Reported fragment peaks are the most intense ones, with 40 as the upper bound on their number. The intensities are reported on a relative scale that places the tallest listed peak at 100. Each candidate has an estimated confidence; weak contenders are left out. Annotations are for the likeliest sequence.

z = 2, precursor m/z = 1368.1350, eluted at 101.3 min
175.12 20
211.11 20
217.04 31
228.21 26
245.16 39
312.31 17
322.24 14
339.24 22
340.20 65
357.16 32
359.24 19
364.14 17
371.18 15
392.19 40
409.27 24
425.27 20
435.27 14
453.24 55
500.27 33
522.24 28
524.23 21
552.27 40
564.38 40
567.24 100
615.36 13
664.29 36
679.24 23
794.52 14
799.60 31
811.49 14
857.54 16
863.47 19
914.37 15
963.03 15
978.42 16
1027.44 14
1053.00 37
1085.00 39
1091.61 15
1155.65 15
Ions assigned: 175.12 y1, 564.38 y4, 679.24 y5, 863.47 y7, 978.42 y8, 1091.61 y9, 963.03 y16^2+, 1085.00 y18^2+, 211.11 b2, 340.20 b3, 453.24 b4, 567.24 b5, 664.29 b6, 811.49 b7, 1027.44 y17-18^2+, 794.52 b7-17, 425.27 a4, 322.24 y2 or b3-18, 435.27 y3 or b4-18
Shortlist:
  [Gln->pyro-Glu]-QVELNPFFC[Carbamidomethyl]PDADKLDALDELM[Oxidation]R	0.99
Modified residues: cyclisation to pyroglutamate on the N-terminus, carbamidomethylation on C9 and oxidation on M22
Elemental formula: C120H183N29O40S2
Calculated monoisotopic mass: 2734.2619 Da
Mass error: -2.3 ppm
Explained intensity: 51%
Bond coverage: 12 of 22
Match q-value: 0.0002
Measured neutral mass: 2734.255 Da

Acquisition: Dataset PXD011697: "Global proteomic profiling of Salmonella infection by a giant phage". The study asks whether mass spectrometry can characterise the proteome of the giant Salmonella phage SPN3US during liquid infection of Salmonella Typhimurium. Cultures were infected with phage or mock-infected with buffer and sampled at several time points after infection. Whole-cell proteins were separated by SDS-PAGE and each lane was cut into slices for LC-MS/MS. Experimental condition: organism: Salmonella enterica serovar Typhimurium; material: cells; medium: M9CA medium with glucose. Digest: trypsin. Mass spectrometer: Orbitrap Fusion Lumos. MS2 resolution: low (0.5 m/z tolerance).